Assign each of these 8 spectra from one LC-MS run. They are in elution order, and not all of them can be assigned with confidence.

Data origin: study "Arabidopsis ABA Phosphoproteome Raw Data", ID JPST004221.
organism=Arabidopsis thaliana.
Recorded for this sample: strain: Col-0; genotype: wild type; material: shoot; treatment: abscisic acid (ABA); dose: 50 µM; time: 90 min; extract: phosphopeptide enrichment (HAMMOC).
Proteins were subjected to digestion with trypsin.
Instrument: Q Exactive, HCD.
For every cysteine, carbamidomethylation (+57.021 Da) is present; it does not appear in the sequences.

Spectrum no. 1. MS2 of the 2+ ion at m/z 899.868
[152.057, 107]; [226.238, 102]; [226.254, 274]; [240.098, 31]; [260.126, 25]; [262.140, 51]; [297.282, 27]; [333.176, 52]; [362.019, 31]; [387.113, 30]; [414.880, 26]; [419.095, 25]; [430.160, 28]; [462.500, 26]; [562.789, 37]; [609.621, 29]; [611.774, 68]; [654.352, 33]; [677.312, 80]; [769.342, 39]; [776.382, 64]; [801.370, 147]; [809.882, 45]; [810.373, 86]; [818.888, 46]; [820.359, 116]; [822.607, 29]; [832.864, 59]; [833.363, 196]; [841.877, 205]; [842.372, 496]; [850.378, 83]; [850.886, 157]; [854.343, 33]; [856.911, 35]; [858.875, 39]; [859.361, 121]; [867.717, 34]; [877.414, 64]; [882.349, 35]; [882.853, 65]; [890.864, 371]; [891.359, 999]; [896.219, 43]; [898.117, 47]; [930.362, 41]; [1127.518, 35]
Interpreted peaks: [(240.098, "b2-NH3"), (262.140, "y2"), (333.176, "y3"), (430.160, "internal NEAD"), (677.312, "y6"), (776.382, "y7"), (850.886, "p-H3PO4^2"), (890.864, "p-H2O^2"), (891.359, "p-NH3^2"), (1127.518, "y10")]
Peptide call: QQTS[Phospho]M[Oxidation]DHVVTNEADK (toss-up) / QQT[Phospho]SM[Oxidation]DHVVTNEADK (long shot)
Precursor neutral mass: 1797.721 Da

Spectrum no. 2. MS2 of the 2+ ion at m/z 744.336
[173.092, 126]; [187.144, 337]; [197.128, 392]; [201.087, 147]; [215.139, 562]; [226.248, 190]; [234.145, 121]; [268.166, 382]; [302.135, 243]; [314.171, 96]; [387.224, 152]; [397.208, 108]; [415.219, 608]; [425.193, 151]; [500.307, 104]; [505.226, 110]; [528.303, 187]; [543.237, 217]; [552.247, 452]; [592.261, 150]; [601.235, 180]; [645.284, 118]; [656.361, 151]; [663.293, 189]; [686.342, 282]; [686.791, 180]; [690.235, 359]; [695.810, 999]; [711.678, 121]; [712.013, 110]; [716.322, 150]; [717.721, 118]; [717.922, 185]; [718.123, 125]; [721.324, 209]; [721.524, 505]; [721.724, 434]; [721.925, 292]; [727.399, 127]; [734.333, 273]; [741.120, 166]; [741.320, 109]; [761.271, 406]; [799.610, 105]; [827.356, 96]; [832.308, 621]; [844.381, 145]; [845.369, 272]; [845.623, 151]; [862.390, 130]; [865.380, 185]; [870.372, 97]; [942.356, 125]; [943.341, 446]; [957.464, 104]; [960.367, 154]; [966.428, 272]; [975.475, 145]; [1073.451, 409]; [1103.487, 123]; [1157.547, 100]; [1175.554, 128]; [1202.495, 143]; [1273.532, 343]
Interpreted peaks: [(173.092, "internal TA"), (187.144, "a2"), (197.128, "b2-H2O"), (201.087, "internal AE"), (215.139, "b2"), (234.145, "y2"), (268.166, "b3-H2O"), (302.135, "internal TAE"), (314.171, "internal AEL"), (387.224, "a4"), (397.208, "b4-H2O"), (415.219, "b4"), (500.307, "a5"), (505.226, "y5-H3PO4"), (528.303, "b5"), (592.261, "y6-H3PO4"), (656.361, "b6"), (663.293, "y7-H3PO4"), (690.235, "y6"), (727.399, "b7"), (734.333, "y8-H3PO4"), (761.271, "y7"), (832.308, "y8"), (862.390, "y9-H3PO4"), (942.356, "y9-H2O"), (943.341, "y9-NH3"), (960.367, "y9"), (975.475, "y10-H3PO4"), (1073.451, "y10"), (1175.554, "y12-H3PO4"), (1202.495, "y11"), (1273.532, "y12")]
Peptide call: ITAELQAASSS[Phospho]DSK (likely) / ITAELQAASS[Phospho]SDSK (long shot) / ITAELQAASSSDS[Phospho]K (long shot)
Precursor neutral mass: 1486.657 Da

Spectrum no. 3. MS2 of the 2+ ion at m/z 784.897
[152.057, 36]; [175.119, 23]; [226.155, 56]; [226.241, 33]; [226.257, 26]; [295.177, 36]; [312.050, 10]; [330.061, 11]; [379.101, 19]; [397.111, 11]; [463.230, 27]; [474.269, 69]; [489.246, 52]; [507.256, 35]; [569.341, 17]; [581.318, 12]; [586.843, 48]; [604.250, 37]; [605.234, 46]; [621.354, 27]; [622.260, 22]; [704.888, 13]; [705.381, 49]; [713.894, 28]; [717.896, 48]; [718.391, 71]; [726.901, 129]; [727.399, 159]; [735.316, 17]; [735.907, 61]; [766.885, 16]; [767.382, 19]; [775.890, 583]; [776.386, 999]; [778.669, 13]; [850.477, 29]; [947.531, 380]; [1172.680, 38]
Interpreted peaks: [(175.119, "y1"), (226.155, "internal PK"), (379.101, "b3-H2O"), (397.111, "b3"), (474.269, "y9^2"), (569.341, "y5"), (586.843, "y11^2"), (604.250, "b5-H2O"), (605.234, "b5-NH3"), (621.354, "y12-H3PO4^2"), (622.260, "b5"), (718.391, "b7-H3PO4"), (735.907, "p-H3PO4^2"), (775.890, "p-H2O^2"), (776.386, "p-NH3^2"), (850.477, "y8"), (947.531, "y9"), (1172.680, "y11")]
Peptide call: QTS[Phospho]PKPPPSPSPLR (near certain)
Chemical formula: C66H110N19O23P | Theoretical neutral mass: 1567.7760 Da | Share of listed intensity explained: 77% | Species: Arabidopsis thaliana | Precursor neutral mass: 1567.779 Da

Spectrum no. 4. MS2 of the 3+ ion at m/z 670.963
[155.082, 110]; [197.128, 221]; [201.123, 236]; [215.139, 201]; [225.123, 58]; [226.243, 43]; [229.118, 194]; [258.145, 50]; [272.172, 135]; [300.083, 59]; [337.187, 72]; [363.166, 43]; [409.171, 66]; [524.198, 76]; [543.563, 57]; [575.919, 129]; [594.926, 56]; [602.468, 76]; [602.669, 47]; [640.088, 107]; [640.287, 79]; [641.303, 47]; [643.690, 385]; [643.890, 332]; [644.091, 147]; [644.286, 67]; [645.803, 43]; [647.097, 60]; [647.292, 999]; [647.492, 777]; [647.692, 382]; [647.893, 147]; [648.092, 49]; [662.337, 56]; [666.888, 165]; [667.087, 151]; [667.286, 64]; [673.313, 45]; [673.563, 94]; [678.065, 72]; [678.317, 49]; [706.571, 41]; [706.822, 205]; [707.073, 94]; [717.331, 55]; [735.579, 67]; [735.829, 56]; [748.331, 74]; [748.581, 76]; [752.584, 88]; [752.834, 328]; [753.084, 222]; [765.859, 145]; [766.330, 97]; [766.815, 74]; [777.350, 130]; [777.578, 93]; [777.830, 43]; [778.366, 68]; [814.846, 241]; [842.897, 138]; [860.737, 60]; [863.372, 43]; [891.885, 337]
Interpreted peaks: [(201.123, "a2"), (229.118, "b2"), (258.145, "a3"), (272.172, "y2"), (575.919, "y15^3"), (594.926, "y16^3"), (717.331, "y13-H3PO4^2"), (765.859, "y14-H3PO4^2"), (814.846, "y14^2"), (842.897, "y16-H3PO4^2"), (863.372, "y15^2"), (891.885, "y16^2")]
Peptide call: VEGPPPSYMQASDGRS[Phospho]PR (likely) / VEGPPPSYMQAS[Phospho]DGRSPR (long shot)
Precursor neutral mass: 2009.867 Da

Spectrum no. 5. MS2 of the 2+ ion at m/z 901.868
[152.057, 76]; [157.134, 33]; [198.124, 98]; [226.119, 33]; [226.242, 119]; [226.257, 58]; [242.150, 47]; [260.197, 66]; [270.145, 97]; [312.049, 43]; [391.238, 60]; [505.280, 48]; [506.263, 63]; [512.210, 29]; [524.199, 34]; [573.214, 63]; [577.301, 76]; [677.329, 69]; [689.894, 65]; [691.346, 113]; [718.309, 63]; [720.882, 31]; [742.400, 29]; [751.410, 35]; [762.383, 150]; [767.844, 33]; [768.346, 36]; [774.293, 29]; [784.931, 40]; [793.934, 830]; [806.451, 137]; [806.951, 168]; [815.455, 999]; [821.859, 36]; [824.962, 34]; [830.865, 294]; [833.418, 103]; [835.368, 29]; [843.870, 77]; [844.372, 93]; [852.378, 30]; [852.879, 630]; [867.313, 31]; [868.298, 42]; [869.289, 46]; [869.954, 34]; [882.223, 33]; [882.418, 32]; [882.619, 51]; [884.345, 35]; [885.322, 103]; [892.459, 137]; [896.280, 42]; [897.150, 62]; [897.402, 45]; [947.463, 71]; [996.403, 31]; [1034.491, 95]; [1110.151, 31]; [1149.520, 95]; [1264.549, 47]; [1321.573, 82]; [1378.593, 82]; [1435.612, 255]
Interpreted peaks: [(260.197, "y2"), (270.145, "b3-H3PO4"), (391.238, "y3"), (506.263, "y4"), (577.301, "y5"), (691.346, "y6"), (718.309, "y15^2"), (762.383, "y7"), (767.844, "y16^2"), (768.346, "y16^2 M+1"), (833.418, "y8"), (852.879, "p-H3PO4^2"), (947.463, "y9"), (1034.491, "y10"), (1149.520, "y11"), (1264.549, "y12"), (1321.573, "y13"), (1378.593, "y14"), (1435.612, "y15")]
Peptide call: TS[Phospho]VGGGDDSNAANADMIK (toss-up) / T[Phospho]SVGGGDDSNAANADMIK (toss-up)
Precursor neutral mass: 1801.721 Da

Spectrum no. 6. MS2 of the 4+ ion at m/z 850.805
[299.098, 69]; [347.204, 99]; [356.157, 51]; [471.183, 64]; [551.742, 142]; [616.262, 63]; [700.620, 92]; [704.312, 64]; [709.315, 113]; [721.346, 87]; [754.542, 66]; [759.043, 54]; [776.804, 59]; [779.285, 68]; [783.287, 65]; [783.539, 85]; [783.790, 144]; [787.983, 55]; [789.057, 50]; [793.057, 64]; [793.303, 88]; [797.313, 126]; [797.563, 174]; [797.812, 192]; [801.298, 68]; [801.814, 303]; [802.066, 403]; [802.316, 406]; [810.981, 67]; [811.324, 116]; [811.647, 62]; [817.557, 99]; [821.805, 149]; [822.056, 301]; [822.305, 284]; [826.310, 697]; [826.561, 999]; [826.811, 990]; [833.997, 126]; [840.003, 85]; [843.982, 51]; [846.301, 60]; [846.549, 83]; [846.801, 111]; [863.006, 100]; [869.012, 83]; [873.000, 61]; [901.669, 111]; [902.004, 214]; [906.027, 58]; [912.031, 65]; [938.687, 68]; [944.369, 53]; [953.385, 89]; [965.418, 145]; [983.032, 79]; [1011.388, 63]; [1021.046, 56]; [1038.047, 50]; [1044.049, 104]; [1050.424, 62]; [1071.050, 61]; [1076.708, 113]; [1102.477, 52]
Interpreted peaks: [(347.204, "y3"), (356.157, "b4-H3PO4"), (471.183, "b5-H3PO4"), (551.742, "y10^2"), (616.262, "y11^2"), (700.620, "y19^3"), (709.315, "y13^2"), (721.346, "y7"), (787.983, "y21^3"), (826.310, "p-H3PO4^4"), (826.561, "p-H3PO4^4 M+1"), (826.811, "p-H3PO4^4 M+2"), (846.301, "p-H2O^4"), (846.549, "p-NH3^4"), (846.801, "p-NH3^4 M+1"), (901.669, "y24^3"), (902.004, "y24^3 M+1"), (953.385, "y17^2"), (965.418, "y9"), (983.032, "y26^3"), (1021.046, "y27^3"), (1050.424, "y19^2"), (1076.708, "y28^3"), (1102.477, "y10")]
Peptide call: TAS[Phospho]NDES[Phospho]SSFDGHDEEDSVEHDESTADTAR (long shot) / TAS[Phospho]NDESSS[Phospho]FDGHDEEDSVEHDESTADTAR (long shot) / TAS[Phospho]NDESS[Phospho]SFDGHDEEDSVEHDESTADTAR (long shot) / TASNDESS[Phospho]S[Phospho]FDGHDEEDSVEHDESTADTAR (long shot)
Precursor neutral mass: 3399.191 Da

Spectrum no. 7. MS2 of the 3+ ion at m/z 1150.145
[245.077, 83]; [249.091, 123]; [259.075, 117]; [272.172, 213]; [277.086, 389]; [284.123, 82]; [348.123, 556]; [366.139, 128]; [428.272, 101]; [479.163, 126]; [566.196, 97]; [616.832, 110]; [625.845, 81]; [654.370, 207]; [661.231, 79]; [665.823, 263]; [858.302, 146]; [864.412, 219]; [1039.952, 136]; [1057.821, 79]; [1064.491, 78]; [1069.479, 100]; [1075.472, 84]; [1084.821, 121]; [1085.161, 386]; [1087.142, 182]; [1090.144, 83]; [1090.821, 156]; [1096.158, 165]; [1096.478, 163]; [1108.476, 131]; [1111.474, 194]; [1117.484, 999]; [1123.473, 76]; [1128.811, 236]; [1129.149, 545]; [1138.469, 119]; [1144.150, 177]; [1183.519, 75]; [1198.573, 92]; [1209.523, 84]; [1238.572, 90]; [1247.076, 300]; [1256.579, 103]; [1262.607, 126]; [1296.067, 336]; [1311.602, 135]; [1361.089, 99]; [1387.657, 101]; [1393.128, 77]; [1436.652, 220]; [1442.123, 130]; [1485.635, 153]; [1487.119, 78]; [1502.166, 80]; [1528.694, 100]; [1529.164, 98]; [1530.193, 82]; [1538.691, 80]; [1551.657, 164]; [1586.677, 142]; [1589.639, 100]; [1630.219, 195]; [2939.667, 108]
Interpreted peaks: [(249.091, "a2"), (259.075, "b2-H2O"), (272.172, "y2"), (277.086, "b2"), (284.123, "b3-CH4SO"), (348.123, "b3"), (428.272, "y3"), (479.163, "b4"), (566.196, "b5"), (616.832, "y11-H3PO4^2"), (654.370, "y5"), (665.823, "y11^2"), (858.302, "b7"), (864.412, "y14^2"), (1039.952, "y17^2"), (1075.472, "y18^2"), (1117.484, "p-H3PO4^3"), (1123.473, "b21-H3PO4^2"), (1128.811, "p-CH4SO^3"), (1129.149, "p-CH4SO^3 M+1"), (1144.150, "p-H2O^3"), (1247.076, "y22-H3PO4^2"), (1296.067, "y22^2"), (1311.602, "y23-H3PO4^2"), (1393.128, "y24-H3PO4^2"), (1436.652, "y25-H3PO4^2"), (1442.123, "y24^2"), (1485.635, "y25^2"), (1502.166, "y26-H3PO4^2"), (1586.677, "y27^2")]
Peptide call: M[Oxidation]EAMSYEPETNAPSS[Phospho]PYHPAGNRT[Phospho]PERPR (very likely) / M[Oxidation]EAMSYEPETNAPS[Phospho]SPYHPAGNRT[Phospho]PERPR (long shot)
Chemical formula: C138H212N42O54P2S2 | Theoretical neutral mass: 3447.4051 Da | Share of listed intensity explained: 62% | Precursor neutral mass: 3447.413 Da

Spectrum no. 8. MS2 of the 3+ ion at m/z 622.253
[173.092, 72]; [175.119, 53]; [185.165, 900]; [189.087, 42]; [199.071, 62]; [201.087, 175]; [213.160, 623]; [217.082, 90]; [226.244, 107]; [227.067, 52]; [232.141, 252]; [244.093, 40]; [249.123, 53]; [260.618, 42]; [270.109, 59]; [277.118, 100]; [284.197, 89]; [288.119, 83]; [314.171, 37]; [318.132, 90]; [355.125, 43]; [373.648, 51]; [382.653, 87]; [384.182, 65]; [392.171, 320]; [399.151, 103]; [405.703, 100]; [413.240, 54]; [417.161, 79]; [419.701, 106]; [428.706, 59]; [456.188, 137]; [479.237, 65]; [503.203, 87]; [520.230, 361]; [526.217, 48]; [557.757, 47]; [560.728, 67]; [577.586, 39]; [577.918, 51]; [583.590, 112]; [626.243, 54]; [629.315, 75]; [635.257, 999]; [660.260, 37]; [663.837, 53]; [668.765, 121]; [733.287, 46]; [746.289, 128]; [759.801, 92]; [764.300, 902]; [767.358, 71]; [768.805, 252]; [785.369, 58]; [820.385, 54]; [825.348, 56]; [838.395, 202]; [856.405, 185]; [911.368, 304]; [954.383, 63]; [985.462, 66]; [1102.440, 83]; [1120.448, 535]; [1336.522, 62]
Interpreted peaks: [(173.092, "internal AE-CO"), (175.119, "y1"), (185.165, "a2"), (189.087, "internal ES-CO"), (199.071, "internal ES-H2O"), (201.087, "internal AE"), (213.160, "b2"), (217.082, "internal ES"), (232.141, "y2"), (244.093, "internal DQ"), (249.123, "internal FE-CO"), (260.618, "y4^2"), (270.109, "internal AES-H2O"), (277.118, "internal FE"), (284.197, "b3"), (288.119, "internal AES"), (314.171, "internal LAE"), (318.132, "y5^2"), (373.648, "y6-H2O^2"), (382.653, "y6^2"), (392.171, "y3"), (413.240, "b4"), (417.161, "internal AESE"), (456.188, "y7^2"), (503.203, "y4-NH3"), (520.230, "y4"), (526.217, "y9-H3PO4^2"), (629.315, "b6"), (635.257, "y5"), (746.289, "y6-H2O"), (764.300, "y6"), (785.369, "b8-H3PO4"), (856.405, "b9-H3PO4"), (911.368, "y7"), (954.383, "b9")]
Peptide call: VLAESESS[Phospho]AFEDQCGR (toss-up) / VLAESES[Phospho]SAFEDQCGR (long shot)
Precursor neutral mass: 1863.737 Da